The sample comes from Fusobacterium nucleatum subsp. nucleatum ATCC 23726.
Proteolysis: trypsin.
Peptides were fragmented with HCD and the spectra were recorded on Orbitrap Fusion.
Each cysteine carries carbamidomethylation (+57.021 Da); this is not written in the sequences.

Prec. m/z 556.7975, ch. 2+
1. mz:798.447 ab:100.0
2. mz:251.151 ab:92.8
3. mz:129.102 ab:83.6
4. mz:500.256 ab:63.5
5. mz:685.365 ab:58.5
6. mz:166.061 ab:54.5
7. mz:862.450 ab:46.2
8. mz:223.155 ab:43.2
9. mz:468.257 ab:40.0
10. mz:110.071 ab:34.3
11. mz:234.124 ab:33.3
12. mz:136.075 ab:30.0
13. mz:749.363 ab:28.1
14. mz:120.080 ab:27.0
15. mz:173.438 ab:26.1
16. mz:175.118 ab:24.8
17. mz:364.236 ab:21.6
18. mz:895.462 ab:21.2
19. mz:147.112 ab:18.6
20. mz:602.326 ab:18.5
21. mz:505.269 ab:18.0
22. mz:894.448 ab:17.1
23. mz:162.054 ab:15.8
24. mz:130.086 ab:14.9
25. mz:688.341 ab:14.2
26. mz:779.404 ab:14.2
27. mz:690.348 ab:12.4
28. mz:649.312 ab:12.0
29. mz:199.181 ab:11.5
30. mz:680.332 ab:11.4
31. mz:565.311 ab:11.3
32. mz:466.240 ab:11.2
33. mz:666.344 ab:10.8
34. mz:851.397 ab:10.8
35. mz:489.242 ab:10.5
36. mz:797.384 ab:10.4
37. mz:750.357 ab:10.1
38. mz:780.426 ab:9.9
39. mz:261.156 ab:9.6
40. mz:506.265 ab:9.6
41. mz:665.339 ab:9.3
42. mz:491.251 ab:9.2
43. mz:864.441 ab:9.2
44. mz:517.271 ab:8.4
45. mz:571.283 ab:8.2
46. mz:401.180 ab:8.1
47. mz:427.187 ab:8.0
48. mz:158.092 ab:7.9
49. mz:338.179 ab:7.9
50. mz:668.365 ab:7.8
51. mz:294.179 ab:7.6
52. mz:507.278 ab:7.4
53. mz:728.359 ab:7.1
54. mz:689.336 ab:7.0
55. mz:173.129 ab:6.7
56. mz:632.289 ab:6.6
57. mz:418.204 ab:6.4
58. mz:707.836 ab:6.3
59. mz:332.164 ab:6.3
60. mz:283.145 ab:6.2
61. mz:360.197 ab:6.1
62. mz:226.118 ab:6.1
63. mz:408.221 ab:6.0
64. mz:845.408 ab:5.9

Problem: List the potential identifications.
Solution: IHLM(ox)LENAR
Confidence: very high
Also possible: none

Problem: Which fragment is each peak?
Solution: 110.071 is Imm-H, 158.092 is y1-NH3, 175.118 is y1, 223.155 is a2, 251.151 is b2, 360.197 is y3, 364.236 is b3, 468.257 is y8-CH4SO++, 489.242 is y4, 491.251 is y8-H2O++, 500.256 is y8++, 602.326 is y5, 685.365 is y6-CH4SO, 749.363 is y6, 798.447 is y7-CH4SO, 862.450 is y7

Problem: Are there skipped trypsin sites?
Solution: No site was missed.